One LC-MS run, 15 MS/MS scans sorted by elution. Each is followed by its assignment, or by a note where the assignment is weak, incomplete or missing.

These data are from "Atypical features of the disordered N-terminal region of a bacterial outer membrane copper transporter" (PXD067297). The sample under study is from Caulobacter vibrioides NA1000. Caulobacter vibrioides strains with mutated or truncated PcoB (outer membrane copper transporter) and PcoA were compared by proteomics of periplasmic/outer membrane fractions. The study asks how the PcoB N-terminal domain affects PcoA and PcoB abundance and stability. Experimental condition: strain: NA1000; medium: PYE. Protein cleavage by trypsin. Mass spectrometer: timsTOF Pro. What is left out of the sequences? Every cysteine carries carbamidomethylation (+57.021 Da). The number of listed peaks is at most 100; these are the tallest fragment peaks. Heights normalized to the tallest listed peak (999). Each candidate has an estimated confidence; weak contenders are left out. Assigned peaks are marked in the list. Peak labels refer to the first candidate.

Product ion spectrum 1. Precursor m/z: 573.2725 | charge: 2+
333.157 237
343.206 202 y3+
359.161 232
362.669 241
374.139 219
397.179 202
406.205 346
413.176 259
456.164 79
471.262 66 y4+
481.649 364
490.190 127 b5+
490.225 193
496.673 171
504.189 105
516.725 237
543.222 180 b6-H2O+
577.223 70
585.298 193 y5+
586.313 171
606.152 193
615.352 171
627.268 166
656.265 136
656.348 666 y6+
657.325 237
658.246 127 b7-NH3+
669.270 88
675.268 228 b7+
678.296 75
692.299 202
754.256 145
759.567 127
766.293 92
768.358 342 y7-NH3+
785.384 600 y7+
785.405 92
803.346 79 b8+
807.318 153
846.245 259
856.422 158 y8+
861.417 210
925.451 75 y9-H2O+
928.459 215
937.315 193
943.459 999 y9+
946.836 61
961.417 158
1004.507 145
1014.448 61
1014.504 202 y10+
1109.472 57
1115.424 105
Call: MASAQ(deam)ANQPAR - 0.85; MASAQAN(deam)QPAR - 0.10
PTMs: deamidation on Q5
Chemical formula: C45H76N16O17S
Calculated mass: 1144.5295 Da
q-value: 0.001
Protein: Uncharacterized protein (CCNA_02295, A0A0H3C8Q2)
Protein positions: 53-63

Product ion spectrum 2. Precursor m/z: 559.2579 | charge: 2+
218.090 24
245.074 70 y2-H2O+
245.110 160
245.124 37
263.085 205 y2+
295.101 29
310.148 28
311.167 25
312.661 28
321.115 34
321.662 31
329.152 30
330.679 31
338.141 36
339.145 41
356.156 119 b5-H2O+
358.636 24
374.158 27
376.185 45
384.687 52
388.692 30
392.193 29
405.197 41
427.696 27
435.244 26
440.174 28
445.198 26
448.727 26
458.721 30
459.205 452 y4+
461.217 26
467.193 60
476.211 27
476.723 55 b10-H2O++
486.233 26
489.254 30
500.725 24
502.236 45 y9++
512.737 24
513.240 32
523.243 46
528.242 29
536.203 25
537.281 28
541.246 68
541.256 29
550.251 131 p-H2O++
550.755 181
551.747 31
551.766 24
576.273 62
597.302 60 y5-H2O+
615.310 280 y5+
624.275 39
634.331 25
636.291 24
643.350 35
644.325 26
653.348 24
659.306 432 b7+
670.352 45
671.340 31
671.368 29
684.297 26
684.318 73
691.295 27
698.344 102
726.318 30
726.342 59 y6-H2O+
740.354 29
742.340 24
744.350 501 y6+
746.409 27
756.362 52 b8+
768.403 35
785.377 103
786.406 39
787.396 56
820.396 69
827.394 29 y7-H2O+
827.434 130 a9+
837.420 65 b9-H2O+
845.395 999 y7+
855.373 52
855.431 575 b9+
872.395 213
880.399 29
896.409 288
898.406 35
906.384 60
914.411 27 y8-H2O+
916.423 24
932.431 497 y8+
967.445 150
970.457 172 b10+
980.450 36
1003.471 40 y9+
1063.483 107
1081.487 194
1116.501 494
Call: GGASTERPVDE - 0.99
PTMs: none
Chemical formula: C44H72N14O20
Calculated mass: 1116.5047 Da
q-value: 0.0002
Protein: SalR-family ligand-binding transcriptional regulator (CCNA_02401, A0A0H3CAD0)
Protein positions: 323-333

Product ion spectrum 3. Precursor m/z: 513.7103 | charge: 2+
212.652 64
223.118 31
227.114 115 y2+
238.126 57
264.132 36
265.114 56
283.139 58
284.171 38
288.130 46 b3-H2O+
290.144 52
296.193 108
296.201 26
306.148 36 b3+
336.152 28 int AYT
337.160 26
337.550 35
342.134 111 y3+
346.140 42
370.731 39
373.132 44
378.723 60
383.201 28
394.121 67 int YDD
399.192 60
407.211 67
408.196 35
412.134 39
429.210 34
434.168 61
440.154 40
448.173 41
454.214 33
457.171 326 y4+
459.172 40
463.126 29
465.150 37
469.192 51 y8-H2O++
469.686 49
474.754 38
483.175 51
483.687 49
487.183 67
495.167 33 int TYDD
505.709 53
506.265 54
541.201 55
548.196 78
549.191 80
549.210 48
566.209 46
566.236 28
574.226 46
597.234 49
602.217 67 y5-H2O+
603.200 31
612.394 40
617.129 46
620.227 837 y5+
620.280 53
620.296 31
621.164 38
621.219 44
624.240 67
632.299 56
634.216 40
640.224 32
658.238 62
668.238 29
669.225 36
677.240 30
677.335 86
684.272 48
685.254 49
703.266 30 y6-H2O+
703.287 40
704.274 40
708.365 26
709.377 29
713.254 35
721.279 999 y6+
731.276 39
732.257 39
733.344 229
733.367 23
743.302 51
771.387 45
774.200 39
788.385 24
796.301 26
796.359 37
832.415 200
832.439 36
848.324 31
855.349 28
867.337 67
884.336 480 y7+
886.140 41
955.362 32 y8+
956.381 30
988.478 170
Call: AAYTYDDAH - 0.99
PTMs: none
Chemical formula: C45H59N11O17
Calculated mass: 1025.4090 Da
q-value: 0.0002
Protein: TonB-dependent receptor (CCNA_00210, A0A0H3C4Q2)
Protein positions: 407-415

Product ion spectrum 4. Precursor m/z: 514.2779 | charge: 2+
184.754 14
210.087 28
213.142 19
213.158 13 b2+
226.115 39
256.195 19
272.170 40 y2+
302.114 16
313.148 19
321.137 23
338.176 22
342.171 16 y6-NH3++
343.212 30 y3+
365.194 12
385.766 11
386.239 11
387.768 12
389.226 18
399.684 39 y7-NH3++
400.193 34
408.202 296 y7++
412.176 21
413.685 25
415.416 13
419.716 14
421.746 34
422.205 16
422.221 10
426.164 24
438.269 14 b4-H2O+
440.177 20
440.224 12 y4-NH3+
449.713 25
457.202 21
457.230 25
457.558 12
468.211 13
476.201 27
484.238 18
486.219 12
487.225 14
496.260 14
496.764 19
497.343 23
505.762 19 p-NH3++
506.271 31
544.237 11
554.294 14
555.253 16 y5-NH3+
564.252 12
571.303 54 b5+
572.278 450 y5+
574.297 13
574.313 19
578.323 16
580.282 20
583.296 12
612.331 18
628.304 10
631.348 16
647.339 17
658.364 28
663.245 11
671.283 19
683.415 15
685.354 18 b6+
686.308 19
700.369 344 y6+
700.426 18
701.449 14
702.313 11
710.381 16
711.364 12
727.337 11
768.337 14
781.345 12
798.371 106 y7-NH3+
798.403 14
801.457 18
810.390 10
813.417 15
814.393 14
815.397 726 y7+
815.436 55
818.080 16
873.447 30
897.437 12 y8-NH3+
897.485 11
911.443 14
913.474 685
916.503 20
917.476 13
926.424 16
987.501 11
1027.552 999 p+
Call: IVDKDNAPR - 0.99
PTMs: none
Chemical formula: C43H74N14O15
Calculated mass: 1026.5458 Da
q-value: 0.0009
Protein: 3-hydroxyisobutyryl-CoA hydrolase (CCNA_01414, A0A0H3C7V7)
Protein positions: 311-319

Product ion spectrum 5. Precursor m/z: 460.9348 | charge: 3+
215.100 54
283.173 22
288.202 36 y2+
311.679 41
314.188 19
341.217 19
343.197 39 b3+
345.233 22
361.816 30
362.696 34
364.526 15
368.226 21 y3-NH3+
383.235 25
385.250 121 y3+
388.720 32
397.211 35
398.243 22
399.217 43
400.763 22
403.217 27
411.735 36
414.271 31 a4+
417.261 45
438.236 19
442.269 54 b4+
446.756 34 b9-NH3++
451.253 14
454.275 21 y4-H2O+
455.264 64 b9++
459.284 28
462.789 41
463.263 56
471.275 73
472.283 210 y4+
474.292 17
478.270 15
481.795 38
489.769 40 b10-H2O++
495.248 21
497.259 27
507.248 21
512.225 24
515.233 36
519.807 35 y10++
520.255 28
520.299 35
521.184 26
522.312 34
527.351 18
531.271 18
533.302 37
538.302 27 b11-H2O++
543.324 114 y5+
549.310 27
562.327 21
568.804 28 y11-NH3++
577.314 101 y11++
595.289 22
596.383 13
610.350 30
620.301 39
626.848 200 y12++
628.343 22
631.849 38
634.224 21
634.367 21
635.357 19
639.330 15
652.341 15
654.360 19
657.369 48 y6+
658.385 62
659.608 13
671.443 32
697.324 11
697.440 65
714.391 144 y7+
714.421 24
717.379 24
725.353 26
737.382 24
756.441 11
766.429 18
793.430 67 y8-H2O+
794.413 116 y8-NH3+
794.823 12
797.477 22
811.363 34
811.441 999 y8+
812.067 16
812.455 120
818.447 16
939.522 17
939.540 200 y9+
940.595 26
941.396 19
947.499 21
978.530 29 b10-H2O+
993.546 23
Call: KVDVKPGNASPLR - 0.99
PTMs: none
Chemical formula: C60H105N19O18
Calculated mass: 1379.7885 Da
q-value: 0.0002
Protein: Large ribosomal subunit protein uL2 (rplB, B8H4D7)
Protein positions: 121-133

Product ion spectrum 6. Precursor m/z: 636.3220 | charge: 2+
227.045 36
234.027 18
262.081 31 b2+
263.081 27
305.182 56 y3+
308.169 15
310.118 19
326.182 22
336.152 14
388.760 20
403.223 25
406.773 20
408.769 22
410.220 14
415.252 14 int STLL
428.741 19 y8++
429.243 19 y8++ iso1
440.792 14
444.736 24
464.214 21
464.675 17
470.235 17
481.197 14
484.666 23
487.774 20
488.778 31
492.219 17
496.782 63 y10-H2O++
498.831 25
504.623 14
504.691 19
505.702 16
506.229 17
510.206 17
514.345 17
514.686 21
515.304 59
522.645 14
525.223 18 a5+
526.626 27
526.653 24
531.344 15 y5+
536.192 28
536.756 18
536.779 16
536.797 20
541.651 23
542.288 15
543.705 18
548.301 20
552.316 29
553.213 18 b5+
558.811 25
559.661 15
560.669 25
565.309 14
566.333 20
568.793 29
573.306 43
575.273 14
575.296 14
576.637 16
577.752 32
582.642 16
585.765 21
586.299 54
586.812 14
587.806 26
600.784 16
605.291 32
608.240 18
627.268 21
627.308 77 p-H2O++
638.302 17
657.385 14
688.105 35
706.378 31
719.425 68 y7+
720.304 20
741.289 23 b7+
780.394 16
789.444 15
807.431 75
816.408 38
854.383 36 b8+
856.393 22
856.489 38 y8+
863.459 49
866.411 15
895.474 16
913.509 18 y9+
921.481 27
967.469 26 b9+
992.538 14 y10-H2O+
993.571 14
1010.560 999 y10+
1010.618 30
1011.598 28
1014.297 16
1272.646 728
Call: TCPGHSTLLTGK - 0.99
PTMs: only the fixed ones
Chemical formula: C53H90N16O18S
Calculated mass: 1270.6340 Da
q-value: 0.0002
Protein: Alkaline phosphatase (CCNA_02545, A0A0H3CCE1)
Protein positions: 71-82

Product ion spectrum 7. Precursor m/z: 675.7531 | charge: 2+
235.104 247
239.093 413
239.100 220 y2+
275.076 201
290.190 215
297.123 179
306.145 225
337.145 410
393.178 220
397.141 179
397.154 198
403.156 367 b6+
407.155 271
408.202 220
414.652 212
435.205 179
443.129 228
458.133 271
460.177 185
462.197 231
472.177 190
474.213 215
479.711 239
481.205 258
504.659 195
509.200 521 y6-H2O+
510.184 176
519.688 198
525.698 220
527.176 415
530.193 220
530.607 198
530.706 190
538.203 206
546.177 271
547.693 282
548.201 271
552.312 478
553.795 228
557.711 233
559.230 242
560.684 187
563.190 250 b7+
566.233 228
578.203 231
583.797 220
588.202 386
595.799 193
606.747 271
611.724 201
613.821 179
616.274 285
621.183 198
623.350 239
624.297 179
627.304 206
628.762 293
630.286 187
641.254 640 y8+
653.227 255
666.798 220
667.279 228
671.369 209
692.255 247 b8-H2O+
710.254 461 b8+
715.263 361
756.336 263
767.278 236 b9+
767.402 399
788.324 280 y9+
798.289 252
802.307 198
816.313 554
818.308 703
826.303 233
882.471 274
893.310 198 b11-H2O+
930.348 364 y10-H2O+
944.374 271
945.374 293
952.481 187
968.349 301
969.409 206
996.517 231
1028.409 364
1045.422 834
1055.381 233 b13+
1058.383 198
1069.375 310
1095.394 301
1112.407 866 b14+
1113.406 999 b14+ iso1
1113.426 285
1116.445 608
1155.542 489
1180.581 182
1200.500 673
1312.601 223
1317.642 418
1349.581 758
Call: GSSGGGCFGGSSGGYG - 0.80; another sequence or form - 0.20

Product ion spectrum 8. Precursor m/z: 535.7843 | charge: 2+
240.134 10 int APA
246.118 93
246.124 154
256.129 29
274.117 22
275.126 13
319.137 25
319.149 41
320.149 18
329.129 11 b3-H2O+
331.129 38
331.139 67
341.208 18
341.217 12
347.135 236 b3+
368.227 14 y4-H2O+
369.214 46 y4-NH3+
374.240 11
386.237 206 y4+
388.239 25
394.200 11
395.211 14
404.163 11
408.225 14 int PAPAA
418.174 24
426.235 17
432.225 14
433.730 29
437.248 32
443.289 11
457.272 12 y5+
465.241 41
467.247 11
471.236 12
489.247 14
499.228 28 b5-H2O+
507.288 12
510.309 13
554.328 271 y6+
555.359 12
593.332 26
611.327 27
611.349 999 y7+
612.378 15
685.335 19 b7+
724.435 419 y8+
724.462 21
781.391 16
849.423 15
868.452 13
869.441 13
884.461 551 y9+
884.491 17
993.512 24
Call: SVCIGPAPAAK - 0.99
PTMs: only the fixed ones
Chemical formula: C46H79N13O14S
Calculated mass: 1069.5590 Da
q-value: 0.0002
Protein: Biotin carboxylase (CCNA_01961, A0A0H3CAS3)
Protein positions: 48-58

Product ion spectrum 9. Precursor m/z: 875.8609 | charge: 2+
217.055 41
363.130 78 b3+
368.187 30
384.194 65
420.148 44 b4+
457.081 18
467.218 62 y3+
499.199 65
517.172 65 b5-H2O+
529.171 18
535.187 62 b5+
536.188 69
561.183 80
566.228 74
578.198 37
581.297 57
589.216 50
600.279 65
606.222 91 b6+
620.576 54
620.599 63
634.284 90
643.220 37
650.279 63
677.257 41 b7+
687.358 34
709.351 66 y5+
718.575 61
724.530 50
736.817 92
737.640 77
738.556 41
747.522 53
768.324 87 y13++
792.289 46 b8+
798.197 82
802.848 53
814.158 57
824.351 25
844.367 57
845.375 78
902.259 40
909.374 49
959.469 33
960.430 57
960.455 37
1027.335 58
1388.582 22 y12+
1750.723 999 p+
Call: SQM(ox)GDAADYSEIRYE - 0.99
PTMs: oxidation on M3
Chemical formula: C72H107N19O30S
Calculated mass: 1749.7152 Da
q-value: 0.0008
Protein: Probable transcriptional regulatory protein CCNA_03352 (CCNA_03352, B8H462)
Protein positions: 73-87

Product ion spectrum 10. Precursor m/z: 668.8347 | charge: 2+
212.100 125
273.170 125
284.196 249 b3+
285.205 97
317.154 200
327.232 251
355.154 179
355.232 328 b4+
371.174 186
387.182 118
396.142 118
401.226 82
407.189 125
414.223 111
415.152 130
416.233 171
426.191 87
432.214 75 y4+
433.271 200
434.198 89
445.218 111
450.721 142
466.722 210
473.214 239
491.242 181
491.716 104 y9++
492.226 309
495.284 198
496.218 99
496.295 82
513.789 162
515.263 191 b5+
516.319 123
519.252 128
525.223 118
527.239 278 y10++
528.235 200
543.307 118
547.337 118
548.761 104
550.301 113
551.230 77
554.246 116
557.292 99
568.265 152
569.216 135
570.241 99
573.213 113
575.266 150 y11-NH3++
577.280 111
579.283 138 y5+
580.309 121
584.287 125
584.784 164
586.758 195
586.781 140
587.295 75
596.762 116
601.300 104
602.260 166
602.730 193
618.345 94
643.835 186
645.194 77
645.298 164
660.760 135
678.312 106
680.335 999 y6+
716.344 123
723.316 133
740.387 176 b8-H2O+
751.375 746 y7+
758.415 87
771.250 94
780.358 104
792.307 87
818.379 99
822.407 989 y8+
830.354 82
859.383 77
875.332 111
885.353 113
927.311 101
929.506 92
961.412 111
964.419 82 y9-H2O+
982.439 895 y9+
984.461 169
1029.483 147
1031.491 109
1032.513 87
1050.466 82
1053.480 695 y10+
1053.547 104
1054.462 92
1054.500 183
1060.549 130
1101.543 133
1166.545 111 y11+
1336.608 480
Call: GLIACAATFAGER - 0.99
PTMs: only the fixed ones
Chemical formula: C57H93N17O18S
Calculated mass: 1335.6605 Da
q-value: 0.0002
Protein: Tetratricopeptide repeat family protein (CCNA_01396, A0A0H3C996)
Protein positions: 276-288

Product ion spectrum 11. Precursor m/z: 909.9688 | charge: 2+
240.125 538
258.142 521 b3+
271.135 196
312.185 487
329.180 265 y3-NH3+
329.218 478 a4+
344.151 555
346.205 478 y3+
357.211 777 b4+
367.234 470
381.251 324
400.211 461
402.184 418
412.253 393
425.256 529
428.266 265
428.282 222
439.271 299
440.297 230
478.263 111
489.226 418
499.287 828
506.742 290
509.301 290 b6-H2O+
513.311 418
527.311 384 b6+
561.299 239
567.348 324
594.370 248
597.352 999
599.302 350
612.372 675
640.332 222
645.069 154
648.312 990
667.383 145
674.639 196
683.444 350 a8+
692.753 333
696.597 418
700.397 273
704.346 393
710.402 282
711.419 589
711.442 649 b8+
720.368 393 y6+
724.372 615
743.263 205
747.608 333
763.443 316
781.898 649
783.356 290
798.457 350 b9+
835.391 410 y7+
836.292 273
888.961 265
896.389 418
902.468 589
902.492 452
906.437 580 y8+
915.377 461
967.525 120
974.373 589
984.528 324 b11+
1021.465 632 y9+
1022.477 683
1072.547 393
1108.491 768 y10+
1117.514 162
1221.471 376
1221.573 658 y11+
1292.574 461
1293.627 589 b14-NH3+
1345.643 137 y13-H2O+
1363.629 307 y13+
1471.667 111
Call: VSAVVAALSDADPNYAQK - 0.99
PTMs: none
Chemical formula: C79H127N21O28
Calculated mass: 1817.9159 Da
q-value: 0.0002
Protein: Sensor protein DivL (divL, Q9RQQ9)
Protein positions: 93-110

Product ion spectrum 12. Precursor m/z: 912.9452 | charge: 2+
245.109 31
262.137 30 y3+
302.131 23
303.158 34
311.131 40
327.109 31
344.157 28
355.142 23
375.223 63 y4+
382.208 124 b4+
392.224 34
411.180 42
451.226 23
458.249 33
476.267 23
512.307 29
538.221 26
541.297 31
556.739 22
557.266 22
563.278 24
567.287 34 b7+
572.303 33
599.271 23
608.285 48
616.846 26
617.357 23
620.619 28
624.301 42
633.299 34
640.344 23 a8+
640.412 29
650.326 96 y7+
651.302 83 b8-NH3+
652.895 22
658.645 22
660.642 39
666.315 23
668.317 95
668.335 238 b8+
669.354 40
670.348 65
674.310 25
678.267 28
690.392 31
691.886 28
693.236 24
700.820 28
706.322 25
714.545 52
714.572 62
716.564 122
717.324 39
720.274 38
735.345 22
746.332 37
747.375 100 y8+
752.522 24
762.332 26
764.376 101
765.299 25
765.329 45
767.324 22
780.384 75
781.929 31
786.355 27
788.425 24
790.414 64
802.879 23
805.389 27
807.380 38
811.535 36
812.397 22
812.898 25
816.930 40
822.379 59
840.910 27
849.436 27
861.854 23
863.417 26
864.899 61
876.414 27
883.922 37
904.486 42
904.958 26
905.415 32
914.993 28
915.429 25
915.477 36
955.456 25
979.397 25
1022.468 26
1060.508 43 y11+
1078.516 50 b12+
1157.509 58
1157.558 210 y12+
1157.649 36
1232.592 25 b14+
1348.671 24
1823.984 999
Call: PLNGGGATPPDTPGMSLSGV - 0.90
PTMs: none
Chemical formula: C77H125N21O28S
Calculated mass: 1823.8724 Da
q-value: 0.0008
Protein: Phosphinothricin N-acetyltransferase (CCNA_00984, A0A0H3C6W1)
Protein positions: 164-183

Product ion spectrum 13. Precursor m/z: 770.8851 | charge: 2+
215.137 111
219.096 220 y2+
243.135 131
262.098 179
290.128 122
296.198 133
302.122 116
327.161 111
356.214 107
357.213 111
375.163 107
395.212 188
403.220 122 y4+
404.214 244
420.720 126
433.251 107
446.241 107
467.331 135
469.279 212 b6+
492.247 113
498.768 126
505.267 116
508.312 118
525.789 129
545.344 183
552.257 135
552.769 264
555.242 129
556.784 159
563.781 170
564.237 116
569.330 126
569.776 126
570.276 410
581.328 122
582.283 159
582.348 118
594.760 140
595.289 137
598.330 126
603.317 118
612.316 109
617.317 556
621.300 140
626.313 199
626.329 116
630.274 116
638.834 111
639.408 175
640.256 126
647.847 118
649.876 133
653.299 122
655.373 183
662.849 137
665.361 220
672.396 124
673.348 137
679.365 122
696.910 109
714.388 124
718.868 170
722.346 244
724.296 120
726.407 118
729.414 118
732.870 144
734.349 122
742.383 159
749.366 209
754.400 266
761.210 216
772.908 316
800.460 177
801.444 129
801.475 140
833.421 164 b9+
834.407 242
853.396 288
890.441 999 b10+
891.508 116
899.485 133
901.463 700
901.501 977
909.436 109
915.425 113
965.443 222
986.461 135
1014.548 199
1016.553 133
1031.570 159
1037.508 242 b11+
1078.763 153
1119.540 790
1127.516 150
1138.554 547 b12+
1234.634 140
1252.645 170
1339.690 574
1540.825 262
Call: VGIGAASNYGFTIAAE - 0.80; another sequence or form - 0.20

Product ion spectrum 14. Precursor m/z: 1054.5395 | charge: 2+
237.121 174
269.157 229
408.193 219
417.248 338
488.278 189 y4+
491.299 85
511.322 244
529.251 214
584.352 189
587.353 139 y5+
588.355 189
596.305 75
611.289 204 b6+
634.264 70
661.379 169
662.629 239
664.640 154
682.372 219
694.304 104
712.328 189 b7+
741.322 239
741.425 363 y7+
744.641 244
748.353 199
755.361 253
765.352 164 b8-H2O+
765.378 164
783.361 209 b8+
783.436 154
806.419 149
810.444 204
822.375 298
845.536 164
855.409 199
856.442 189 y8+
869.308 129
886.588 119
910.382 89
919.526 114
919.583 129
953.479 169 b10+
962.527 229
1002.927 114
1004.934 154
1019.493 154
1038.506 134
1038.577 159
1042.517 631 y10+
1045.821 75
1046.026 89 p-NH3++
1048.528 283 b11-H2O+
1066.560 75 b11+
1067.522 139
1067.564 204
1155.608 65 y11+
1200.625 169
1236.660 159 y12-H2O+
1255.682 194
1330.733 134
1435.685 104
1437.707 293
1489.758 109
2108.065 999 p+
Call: AATYFGTAAVLGEDPGVIAER - 0.90
PTMs: none
Chemical formula: C94H146N24O31
Calculated mass: 2107.0586 Da
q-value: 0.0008
Protein: Tetratricopeptide repeat family protein (CCNA_01396, A0A0H3C996)
Protein positions: 63-83

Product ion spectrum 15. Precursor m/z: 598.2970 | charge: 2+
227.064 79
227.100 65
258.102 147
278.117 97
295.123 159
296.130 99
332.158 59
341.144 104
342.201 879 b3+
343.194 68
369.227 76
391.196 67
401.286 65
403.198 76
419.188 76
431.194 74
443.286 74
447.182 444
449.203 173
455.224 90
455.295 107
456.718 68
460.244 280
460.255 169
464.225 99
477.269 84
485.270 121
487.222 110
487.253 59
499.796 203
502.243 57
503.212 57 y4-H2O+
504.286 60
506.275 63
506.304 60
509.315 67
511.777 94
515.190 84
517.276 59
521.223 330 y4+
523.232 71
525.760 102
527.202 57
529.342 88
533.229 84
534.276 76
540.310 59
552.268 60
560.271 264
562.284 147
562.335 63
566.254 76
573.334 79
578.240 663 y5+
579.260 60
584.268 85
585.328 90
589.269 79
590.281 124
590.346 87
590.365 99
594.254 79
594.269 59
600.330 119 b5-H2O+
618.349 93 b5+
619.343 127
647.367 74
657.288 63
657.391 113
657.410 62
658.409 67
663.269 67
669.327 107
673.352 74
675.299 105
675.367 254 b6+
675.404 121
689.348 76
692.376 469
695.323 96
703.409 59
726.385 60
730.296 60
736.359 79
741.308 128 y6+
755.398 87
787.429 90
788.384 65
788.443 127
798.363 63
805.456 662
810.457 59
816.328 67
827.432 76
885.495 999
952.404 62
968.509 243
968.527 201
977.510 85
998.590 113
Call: LIDIYGPEFE - 0.70; another sequence or form - 0.30